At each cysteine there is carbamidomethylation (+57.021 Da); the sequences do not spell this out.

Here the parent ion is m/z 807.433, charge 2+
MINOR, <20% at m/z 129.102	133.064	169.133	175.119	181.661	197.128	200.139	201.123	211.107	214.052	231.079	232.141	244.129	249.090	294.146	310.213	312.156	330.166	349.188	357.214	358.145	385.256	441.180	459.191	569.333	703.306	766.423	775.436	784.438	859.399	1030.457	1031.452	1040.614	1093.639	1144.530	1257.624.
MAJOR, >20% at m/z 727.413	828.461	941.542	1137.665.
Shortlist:
#1 EVTM[Oxidation]PVLTPGSTPLR (99%)
Theoretical neutral mass: 1612.8494 Da
Intensity explained: 70%
Bonds covered: 8 of 14
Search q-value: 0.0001
Order not shown by the fragments: E1-T3, P9-T12, P13-L14
Fragment matches: y1 (175.119); y3 (385.256); y7 (727.413); y8 (828.461); y9 (941.542); y10 (1040.614); y11 (1137.665); y11(2+) (569.333); b3 (330.166); b2-H2O (211.107); b3-H2O (312.156); b4-H2O (459.191); a2 (201.123); parent-CH4SO(2+) (775.436); internal PV-CO (169.133); internal PV (197.128); internal TM[Oxidation]-H2O (231.079); internal TM[Oxidation] (249.090); internal PVL (310.213)

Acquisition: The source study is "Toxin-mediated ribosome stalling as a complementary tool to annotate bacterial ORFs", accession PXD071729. The sample material stems from Mycobacterium tuberculosis H37Rv. The digest was prepared with trypsin. Recorded on Orbitrap Eclipse.